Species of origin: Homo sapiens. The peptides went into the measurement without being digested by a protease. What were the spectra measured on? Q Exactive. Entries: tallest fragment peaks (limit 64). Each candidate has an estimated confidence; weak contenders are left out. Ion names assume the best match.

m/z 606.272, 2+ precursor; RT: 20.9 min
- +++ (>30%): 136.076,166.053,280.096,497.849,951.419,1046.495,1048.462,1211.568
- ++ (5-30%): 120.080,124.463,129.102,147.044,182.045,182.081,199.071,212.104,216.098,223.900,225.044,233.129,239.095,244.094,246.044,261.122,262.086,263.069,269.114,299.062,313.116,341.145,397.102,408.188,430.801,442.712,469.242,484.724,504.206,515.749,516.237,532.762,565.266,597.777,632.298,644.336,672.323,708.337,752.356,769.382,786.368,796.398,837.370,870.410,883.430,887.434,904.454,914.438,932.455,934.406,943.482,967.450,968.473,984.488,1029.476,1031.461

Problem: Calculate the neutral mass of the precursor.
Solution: That works out to 1210.529 Da: (m/z − 1.00728) × 2.

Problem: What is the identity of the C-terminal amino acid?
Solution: Methionine (M)

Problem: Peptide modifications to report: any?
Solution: Yes, it carries oxidation on M10.

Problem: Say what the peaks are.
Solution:
y1: 166.053
y2: 280.096
y6: 708.337
y7: 837.370
y8: 951.419
y9: 1048.462
b2: 261.122
b4: 504.206
b5: 632.298
b8: 932.455
b9: 1046.495
y2-CH4SO: 216.098
y2-H2O: 262.086
y2-NH3: 263.069
y6-CH4SO: 644.336
y8-NH3: 934.406
y9-NH3: 1031.461
y9-NH3++: 516.237
b7-H2O++: 408.188
b8-H2O: 914.438
b9-NH3: 1029.476
a2: 233.129
a8: 904.454
int(PN): 212.104
int(NE): 244.094
int(PNE): 341.145
int(PNEK): 469.242
imm(Y): 136.076

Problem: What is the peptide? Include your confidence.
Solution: {"YPNEKNSVNM[+15.9949]": "99%"}

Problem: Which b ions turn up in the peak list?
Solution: b2, b4, b5, b8 and b9.

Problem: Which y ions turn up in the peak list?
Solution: y1, y2, y6, y7, y8 and y9.

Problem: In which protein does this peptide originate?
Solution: Heat shock protein 105 kDa (HSPH1, Q92598), residues 846 to 855.

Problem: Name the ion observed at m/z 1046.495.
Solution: m/z 1046.495 is assigned as b9, that is, the first 9 residues (YPNEKNSVN), charge 1+.